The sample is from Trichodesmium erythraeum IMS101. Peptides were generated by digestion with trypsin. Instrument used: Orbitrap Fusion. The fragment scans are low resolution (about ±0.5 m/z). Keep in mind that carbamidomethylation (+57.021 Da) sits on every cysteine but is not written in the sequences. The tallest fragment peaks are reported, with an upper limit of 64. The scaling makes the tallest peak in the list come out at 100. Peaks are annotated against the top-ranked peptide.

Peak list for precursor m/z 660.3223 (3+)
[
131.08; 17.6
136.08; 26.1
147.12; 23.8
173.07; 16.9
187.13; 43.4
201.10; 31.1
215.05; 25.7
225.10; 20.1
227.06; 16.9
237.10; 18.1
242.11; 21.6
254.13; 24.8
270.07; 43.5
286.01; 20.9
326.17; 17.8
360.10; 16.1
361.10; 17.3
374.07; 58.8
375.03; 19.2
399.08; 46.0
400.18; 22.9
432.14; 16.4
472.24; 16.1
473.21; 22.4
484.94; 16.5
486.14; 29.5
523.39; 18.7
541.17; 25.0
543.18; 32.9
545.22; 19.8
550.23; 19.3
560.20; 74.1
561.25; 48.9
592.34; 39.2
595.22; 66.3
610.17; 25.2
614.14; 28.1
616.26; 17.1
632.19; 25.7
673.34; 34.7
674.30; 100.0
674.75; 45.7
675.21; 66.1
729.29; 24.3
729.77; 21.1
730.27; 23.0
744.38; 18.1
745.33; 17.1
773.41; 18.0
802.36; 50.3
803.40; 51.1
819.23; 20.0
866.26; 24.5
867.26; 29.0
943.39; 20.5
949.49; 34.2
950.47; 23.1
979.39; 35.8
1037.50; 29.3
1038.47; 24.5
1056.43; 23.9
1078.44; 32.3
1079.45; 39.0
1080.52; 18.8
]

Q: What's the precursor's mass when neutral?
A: Using (m/z − 1.00728) × 3, the mass is 1977.945 Da.

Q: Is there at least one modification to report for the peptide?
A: Yes, as follows: oxidation on M2.

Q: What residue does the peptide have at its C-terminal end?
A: It is lysine (K).

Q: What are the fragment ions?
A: y1 at 147.12, y4^2+ at 237.10, y3 at 360.10, y4 at 473.21, b4-H2O at 486.14, y5-NH3 at 543.18, y5 at 560.20, b5-H2O at 614.14, b5 at 632.19, y6 at 673.34, y12^2+ at 674.30, b6 or y13-H2O^2+ at 729.29, y7 at 802.36, y8 at 949.49, y8 isotope at 950.47, y9 at 1078.44

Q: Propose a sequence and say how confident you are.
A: {"QM[Oxidation]DLQPGDEFEISLGRK": 0.99}